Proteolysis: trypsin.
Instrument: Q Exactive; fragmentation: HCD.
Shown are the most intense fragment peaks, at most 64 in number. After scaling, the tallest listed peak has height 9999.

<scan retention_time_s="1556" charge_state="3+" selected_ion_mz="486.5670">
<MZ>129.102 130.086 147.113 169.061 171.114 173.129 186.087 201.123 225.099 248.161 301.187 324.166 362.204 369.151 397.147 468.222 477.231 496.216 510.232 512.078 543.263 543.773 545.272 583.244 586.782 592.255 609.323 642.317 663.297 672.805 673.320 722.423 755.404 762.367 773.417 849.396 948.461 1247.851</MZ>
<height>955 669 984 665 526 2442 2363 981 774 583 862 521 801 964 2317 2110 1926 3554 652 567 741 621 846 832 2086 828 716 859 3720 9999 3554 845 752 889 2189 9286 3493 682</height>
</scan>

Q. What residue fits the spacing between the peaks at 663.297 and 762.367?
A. The separation is 99.070, consistent with valine (V) at residue mass 99.068.

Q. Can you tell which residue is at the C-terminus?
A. Lysine, symbol K.

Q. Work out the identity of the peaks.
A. y1 = 147.11 | y2 = 248.16 | y3 = 362.20 | y4 = 477.23 | y5 = 592.26 | y6 = 663.30 | y7 = 762.37 | y8 = 849.40 | y9 = 948.46 | y10++ = 543.26 | y11++ = 586.78 | y13++ = 672.81 | b2 = 171.11 | b5 = 510.23 | y1-H2O = 129.10 | y1-NH3 = 130.09 | internal SH = 225.10 | internal SHV = 324.17 | internal GDSH = 397.15

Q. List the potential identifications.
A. IGDSHVSVADDNTK (prob. 99%)

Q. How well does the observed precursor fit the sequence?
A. The calculated value is m/z 486.5671, and the resulting error is -0.2 ppm.

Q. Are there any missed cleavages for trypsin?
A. Zero.

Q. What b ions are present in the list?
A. b2 and b5.